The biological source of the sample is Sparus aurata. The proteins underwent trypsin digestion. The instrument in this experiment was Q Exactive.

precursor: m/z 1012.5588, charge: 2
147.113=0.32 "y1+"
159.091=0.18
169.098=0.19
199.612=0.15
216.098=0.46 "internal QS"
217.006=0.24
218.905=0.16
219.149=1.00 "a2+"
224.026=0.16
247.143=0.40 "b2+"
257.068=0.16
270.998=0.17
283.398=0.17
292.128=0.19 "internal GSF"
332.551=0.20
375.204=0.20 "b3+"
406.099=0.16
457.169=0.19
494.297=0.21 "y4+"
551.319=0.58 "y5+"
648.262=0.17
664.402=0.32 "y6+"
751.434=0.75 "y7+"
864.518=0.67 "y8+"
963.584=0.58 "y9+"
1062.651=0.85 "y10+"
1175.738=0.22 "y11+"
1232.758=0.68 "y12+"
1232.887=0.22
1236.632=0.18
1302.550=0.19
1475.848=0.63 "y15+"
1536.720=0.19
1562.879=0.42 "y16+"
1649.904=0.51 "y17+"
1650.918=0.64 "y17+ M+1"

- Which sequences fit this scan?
  FVQSSGDAGIVVLSLGSFIK
ID confidence: 99%

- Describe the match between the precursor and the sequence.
  From the calculated m/z, 1012.5568, an error of +2.0 ppm follows.